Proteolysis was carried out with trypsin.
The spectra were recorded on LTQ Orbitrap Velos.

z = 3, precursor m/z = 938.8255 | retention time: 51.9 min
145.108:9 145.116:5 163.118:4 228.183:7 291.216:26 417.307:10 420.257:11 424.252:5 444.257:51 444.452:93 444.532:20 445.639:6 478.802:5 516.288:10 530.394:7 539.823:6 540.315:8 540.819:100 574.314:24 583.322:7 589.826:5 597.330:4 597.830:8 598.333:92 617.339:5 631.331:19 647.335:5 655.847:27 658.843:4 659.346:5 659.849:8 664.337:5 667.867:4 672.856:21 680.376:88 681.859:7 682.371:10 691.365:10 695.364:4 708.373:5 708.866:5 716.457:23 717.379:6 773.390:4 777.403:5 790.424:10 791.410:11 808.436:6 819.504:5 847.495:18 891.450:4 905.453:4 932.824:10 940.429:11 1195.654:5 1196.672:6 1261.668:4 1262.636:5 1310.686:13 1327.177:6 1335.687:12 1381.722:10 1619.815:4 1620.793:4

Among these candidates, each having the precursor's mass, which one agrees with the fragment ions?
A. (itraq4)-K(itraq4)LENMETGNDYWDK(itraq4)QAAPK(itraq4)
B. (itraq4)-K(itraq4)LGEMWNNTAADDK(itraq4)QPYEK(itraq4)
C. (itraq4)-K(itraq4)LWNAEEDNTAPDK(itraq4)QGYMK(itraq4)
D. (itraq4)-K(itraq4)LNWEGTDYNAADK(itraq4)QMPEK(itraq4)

Result: B, (itraq4)-K(itraq4)LGEMWNNTAADDK(itraq4)QPYEK(itraq4). Matching b and y ions: 5 for A, 26 for B, 5 for C and 5 for D.

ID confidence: confident
What each peak is: 291.216 is y1; 417.307 is b1; 420.257 is y2; 424.252 is b5++; 516.288 is internal DK(itraq4)Q; 530.394 is b2; 540.819 is y6++; 574.314 is b7++; 583.322 is y3; 598.333 is y7++; 631.331 is b8++; 647.335 is y8-NH3++; 655.847 is y8++; 672.856 is b9-H2O++; 680.376 is y4; 681.859 is b9++; 691.365 is y9++; 708.373 is b10-H2O++; 708.866 is b10-NH3++; 716.457 is b4; 717.379 is b10++; 777.403 is y11++; 790.424 is y5-H2O; 791.410 is y5-NH3; 808.436 is y5; 819.504 is a5; 847.495 is b5; 891.450 is y13++; 932.824 is parent-H2O+++; 1195.654 is y7; 1261.668 is b8; 1262.636 is b18++; 1310.686 is y8; 1381.722 is y9; 1619.815 is b12